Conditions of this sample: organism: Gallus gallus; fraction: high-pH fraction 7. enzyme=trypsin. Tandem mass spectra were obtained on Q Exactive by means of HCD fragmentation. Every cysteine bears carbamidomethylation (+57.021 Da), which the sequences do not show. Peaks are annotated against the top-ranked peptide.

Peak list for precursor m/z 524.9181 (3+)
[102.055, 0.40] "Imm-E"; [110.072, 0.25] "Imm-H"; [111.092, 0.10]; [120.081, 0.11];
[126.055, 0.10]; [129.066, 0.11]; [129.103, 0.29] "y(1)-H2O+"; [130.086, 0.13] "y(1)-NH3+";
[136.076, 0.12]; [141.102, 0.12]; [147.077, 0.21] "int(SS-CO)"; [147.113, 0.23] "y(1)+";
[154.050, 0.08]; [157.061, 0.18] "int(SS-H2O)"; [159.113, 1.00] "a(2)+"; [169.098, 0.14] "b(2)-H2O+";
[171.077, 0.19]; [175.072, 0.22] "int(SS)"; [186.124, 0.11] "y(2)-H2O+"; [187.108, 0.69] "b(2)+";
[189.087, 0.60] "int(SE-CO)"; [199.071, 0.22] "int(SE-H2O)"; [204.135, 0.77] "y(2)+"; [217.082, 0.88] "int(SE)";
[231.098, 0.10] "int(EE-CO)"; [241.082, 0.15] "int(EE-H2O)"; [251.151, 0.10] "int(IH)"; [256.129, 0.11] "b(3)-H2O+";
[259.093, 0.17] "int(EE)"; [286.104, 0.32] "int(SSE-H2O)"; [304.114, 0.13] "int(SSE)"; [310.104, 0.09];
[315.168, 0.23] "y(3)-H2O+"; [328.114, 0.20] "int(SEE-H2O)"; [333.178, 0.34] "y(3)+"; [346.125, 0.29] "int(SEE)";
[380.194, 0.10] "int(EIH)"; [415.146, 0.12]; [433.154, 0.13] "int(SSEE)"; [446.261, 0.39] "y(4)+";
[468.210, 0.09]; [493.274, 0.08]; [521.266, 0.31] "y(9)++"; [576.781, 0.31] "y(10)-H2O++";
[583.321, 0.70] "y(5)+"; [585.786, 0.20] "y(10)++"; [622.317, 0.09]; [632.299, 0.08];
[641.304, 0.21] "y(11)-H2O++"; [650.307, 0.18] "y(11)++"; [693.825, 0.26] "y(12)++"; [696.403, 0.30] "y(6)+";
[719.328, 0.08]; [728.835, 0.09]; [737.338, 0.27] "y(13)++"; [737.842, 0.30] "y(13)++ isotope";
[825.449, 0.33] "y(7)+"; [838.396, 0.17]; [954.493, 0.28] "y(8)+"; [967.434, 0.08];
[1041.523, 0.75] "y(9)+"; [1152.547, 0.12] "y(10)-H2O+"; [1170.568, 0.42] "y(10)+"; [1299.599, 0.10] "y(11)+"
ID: VSSEESEEIHLEGK, high
Modified residues: none; Elemental formula: C65H105N17O28; Calculated mass: 1571.7315 Da; Mass error: +0.6 ppm; Bond coverage: 13 of 13; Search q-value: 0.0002; Residues whose order the peaks leave open: none